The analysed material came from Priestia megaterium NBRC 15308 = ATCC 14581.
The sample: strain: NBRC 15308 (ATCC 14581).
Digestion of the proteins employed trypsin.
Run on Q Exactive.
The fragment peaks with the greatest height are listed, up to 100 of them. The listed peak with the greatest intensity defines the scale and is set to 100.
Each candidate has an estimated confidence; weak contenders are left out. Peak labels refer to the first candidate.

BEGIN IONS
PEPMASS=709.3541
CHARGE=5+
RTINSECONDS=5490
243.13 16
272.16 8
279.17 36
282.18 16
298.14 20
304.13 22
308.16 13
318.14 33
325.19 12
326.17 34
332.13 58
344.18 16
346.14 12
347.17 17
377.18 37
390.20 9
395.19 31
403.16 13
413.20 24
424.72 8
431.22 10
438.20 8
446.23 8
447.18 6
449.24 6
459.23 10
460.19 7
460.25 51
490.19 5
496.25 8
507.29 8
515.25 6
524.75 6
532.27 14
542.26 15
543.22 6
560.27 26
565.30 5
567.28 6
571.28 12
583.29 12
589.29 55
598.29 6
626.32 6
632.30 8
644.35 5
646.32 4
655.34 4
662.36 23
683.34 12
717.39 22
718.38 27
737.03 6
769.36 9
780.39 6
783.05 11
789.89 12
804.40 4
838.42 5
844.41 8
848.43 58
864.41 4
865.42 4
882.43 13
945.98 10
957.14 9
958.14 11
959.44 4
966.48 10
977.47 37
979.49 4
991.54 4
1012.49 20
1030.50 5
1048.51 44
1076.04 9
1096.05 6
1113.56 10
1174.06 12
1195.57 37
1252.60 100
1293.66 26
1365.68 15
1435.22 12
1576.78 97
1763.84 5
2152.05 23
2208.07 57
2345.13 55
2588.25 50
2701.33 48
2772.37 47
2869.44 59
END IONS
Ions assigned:
1252.60  y(11)
1576.78  y(14)
2869.44  y(27)
848.43  y(7)
332.13  IDC internal
2208.07  y(20)
589.29  y(5)
2345.13  y(21)
460.25  y(4)
2588.25  y(24)
2701.33  y(25)
2772.37  y(26)
1048.51  y(9)
977.47  y(8)
1195.57  y(10)
318.14  GPY internal
717.39  y(6)
347.17  y(3)
282.18  LAP internal
243.13  EI internal
1365.68  y(12)
403.16  DCLA internal
571.28  y(5)-H2O
1435.22  y(27)++
325.19  PNL internal
683.34  y(12)++
945.98  y(17)++
957.14  y(27)+++
1076.04  y(19)++
424.72  y(7)++
272.16  b(3)
844.41  y(23)+++
524.75  y(9)++
598.29  y(10)++
490.19  b(5)
1030.50  y(9)-H2O
Rank 1: TGIDCLAPALGSVHGPYKGEPNLGFAEMKEIGDR, probability 0.99
Modifications: none | Molecular formula: C155H244N42O49S2 | Theoretical neutral mass: 3541.7334 Da | Bond coverage: 22 of 33 | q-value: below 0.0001 | Organism: Priestia megaterium | Neutral mass: 3541.734 Da